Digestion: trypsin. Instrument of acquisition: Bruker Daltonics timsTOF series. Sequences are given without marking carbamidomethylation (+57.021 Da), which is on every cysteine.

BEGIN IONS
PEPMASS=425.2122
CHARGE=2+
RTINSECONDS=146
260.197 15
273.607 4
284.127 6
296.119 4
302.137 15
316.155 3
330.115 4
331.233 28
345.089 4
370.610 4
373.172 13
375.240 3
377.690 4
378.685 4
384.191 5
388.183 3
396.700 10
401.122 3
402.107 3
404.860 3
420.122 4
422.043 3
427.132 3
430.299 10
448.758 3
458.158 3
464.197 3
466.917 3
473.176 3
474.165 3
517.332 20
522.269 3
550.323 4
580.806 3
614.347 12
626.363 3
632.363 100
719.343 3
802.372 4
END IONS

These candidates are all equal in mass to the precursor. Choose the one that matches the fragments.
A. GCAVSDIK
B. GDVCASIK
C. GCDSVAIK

Result: C, GCDSVAIK. Tally of matched b and y ions: 3 for A, 2 for B and 7 for C.

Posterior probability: 99%
Explained peaks:
y2	260.20
y3	331.23
y4	430.30
y5	517.33
y6	632.36
y7^2+	396.70
b4	420.12
y6-H2O	614.35
y7-NH3^2+	388.18
b4-H2O	402.11
internal DSV-H2O	284.13
internal DSV	302.14
internal DSVA	373.17